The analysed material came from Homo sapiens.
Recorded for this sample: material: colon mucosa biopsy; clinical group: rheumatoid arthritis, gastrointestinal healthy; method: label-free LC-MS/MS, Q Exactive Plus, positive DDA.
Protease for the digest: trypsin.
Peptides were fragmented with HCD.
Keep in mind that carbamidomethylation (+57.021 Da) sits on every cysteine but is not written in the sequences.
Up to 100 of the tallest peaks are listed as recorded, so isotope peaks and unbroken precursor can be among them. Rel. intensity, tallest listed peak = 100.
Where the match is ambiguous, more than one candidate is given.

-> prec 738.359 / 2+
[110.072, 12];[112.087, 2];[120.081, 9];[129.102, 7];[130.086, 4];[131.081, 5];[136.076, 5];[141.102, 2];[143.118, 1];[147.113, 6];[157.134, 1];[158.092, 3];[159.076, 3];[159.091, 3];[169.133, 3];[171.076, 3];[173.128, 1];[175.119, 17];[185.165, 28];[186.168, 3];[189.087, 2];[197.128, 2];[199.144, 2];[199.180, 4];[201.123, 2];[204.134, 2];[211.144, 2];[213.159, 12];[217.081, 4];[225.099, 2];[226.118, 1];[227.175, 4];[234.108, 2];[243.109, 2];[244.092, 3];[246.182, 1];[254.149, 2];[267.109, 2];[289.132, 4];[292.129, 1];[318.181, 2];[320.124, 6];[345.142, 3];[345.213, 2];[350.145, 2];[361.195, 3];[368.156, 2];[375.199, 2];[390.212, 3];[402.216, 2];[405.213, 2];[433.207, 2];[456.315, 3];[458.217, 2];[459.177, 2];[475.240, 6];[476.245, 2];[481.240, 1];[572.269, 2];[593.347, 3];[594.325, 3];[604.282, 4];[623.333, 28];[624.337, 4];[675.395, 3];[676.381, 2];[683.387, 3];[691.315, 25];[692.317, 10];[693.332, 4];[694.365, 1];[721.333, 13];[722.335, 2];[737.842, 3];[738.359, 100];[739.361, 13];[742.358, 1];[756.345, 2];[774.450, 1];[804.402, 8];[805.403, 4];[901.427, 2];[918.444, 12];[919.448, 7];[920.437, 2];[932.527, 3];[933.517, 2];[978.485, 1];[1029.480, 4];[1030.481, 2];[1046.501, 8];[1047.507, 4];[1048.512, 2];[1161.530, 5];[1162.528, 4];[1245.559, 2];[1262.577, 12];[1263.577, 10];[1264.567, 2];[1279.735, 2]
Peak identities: 175.119 -> y1 | 361.195 -> y2 | 475.240 -> y3 | 604.282 -> y4 | 691.315 -> y5 | 804.402 -> y6 | 918.444 -> y7 | 1046.501 -> y8 | 1161.530 -> y9 | 1262.577 -> y10 | 213.159 -> b2 | 158.092 -> y1-NH3 | 458.217 -> y3-NH3 | 1029.480 -> y8-NH3 | 572.269 -> y9-H2O++ | 1245.559 -> y10-NH3 | 185.165 -> a2 | 173.128 -> internal VT-CO | 189.087 -> internal TD-CO | 201.123 -> internal VT | 217.081 -> internal TD | 243.109 -> internal QN | 244.092 -> internal DQ | 345.142 -> internal TDQ | 112.087 -> imm R-NH3 | 159.091 -> imm W | 186.168 -> a2 isotope | 476.245 -> y3 isotope | 692.317 -> y5 isotope | 805.403 -> y6 isotope | 919.448 -> y7 isotope | 1030.481 -> y8-NH3 isotope | 1047.507 -> y8 isotope | 1048.512 -> y8 2nd isotope | 1162.528 -> y9 isotope | 1263.577 -> y10 isotope
Sequence: LVTDQNISENWR selected as M+1
Confidence in the match: 90%
Runners-up: none
Modified residues: none; Calculated mass: 1473.7212 Da; Taxon: Homo sapiens; Measured neutral mass: 1474.703 Da (M+1 peak)